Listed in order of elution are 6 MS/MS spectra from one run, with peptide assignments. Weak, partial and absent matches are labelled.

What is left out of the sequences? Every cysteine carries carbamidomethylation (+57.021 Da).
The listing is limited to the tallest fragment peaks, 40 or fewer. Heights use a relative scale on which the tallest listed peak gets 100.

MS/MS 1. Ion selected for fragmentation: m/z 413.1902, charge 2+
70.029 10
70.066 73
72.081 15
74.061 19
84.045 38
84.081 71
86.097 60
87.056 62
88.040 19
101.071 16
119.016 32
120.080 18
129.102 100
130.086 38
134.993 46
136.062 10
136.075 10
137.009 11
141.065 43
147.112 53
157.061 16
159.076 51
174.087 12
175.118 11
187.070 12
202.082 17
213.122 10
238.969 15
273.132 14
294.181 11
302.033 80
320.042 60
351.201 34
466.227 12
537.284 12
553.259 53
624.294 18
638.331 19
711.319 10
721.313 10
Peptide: NSASDGFK, probability 99%
Elemental formula: C34H52N10O14
Precursor error: -0.7 ppm
From protein: Sterol carrier protein 2 (SCP2, G7MH13)
Specificity: one end was not made by the enzyme
Peak assignments:
84.081 → immonium K-NH3
87.056 → a(1)
88.040 → immonium D
120.080 → immonium F
129.102 → y(1)-H2O
130.086 → y(1)-NH3
147.112 → y(1)
174.087 → a(2)
202.082 → b(2)
294.181 → y(2)
351.201 → y(3)
466.227 → y(4)
553.259 → y(5)
624.294 → y(6)

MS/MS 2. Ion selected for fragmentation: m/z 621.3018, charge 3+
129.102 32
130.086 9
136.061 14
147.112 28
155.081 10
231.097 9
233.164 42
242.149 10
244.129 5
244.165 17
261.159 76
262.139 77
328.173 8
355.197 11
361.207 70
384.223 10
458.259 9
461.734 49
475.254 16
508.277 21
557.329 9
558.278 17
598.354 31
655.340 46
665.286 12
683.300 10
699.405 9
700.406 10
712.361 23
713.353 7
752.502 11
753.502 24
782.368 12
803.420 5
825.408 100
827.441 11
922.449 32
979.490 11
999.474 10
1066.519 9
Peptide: TGP(ox)P(ox)GPSGISGPP(ox)GPP(ox)GPSGK, probability 15%; else TGPP(ox)GP(ox)SGISGPP(ox)GPP(ox)GPSGK, probability 15%
These differ only in where the modification sits.
Peak assignments, assuming the first:
129.102 → y(1)-H2O
130.086 → y(1)-NH3
147.112 → y(1)
244.129 → a(3)
328.173 → y(7)++
355.197 → internal PSGI
461.734 → y(10)++
655.340 → y(7)
665.286 → b(8)-H2O
683.300 → b(8)
712.361 → y(8)
825.408 → y(9)
979.490 → y(11)
1066.519 → y(12)

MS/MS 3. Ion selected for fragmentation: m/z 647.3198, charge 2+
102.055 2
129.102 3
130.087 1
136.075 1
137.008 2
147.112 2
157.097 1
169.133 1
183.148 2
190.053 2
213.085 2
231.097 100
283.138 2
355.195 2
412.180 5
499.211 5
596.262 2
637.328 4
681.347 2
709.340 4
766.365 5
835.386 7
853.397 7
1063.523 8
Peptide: VPSAPGQESPIPD, probability 90%
Elemental formula: C56H88N14O21
Precursor error: +0.2 ppm
Specificity: one end was not made by the enzyme
Peak assignments:
102.055 → immonium E
169.133 → a(2)
213.085 → y(2)-H2O
231.097 → y(2)
283.138 → internal PGQ
355.195 → b(4)
412.180 → internal PGQE
499.211 → internal PGQES
596.262 → internal PGQESP
637.328 → b(7)
766.365 → b(8)
835.386 → b(9)-H2O
853.397 → b(9)
1063.523 → b(11)

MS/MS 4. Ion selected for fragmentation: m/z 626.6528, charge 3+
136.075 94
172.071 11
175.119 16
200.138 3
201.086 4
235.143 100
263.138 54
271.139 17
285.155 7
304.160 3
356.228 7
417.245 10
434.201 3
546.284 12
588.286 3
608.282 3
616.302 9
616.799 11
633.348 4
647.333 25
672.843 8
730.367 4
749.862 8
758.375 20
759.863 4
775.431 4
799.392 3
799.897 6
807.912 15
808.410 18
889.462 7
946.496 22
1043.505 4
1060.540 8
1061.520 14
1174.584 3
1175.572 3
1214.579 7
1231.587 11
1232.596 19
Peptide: VYVGNLGNNGNKTELER isolated at M+1, probability 85%
Elemental formula: C79H129N25O28
Peak assignments:
136.075 → immonium Y
172.071 → internal GN
175.119 → y(1)
235.143 → a(2)
263.138 → b(2)
271.139 → internal VGN
285.155 → internal GNL
304.160 → y(2)
417.245 → y(3)
434.201 → internal YVGN
546.284 → y(4)
616.302 → y(11)++
616.799 → y(11)++ iso1
647.333 → y(5)
672.843 → y(12)++
749.862 → y(14)-NH3++
758.375 → y(14)++
775.431 → y(6)
799.392 → y(15)-NH3++
799.897 → y(15)-NH3++ iso1
807.912 → y(15)++
808.410 → y(15)++ iso1
889.462 → y(7)
946.496 → y(8)
1043.505 → y(9)-NH3
1060.540 → y(9)
1174.584 → y(10)
1214.579 → y(11)-NH3
1231.587 → y(11)
1232.596 → y(11) iso1

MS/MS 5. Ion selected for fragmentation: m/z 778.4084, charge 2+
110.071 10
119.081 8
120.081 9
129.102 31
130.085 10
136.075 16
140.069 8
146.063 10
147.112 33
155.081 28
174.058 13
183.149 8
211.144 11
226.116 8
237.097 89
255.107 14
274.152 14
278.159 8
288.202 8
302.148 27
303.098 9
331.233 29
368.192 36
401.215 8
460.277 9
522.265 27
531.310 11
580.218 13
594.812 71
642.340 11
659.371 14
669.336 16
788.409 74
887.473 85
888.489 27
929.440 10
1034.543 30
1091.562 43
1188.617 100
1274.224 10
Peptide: TH(ox)LPGFVEQAEALK, probability 75%
Peak assignments:
110.071 → immonium H
120.081 → immonium F
129.102 → y(1)-H2O
130.085 → y(1)-NH3
147.112 → y(1)
155.081 → internal PG
183.149 → internal LP-CO
211.144 → internal LP
237.097 → b(2)-H2O
255.107 → b(2)
302.148 → internal PGF
331.233 → y(3)
368.192 → b(3)
401.215 → internal PGFV
460.277 → y(4)
522.265 → b(5)
531.310 → y(5)
594.812 → y(11)++
642.340 → y(6)-NH3
659.371 → y(6)
669.336 → b(6)
788.409 → y(7)
887.473 → y(8)
1034.543 → y(9)
1091.562 → y(10)
1188.617 → y(11)

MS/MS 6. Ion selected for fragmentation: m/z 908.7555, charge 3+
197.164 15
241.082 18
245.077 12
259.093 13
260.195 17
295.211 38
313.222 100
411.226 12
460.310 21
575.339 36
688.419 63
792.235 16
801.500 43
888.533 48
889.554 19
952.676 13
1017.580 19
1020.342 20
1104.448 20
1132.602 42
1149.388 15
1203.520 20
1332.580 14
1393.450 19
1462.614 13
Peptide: KAIPPGCGDEVEEEDES(ph)ILDTVIK isolated at M+1, probability 90%
Elemental formula: C112H184N27O47PS
From protein: Complexin-1 (CPLX1, H9FP10)
Peak assignments:
241.082 → internal EE-H2O
245.077 → internal DE
259.093 → internal EE
260.195 → y(2)
295.211 → b(3)-H2O
313.222 → b(3)
460.310 → y(4)
575.339 → y(5)
688.419 → y(6)
801.500 → y(7)

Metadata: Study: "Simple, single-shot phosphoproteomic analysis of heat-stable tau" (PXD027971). The study's record names Macaca mulatta and Rattus norvegicus. Recorded for this sample: material: dorsolateral prefrontal cortex; time: 7 years of age; age group: young; extract: heat-stable fraction, total lysate (unenriched). Peptides were produced with trypsin as the protease. Data were collected on Q Exactive.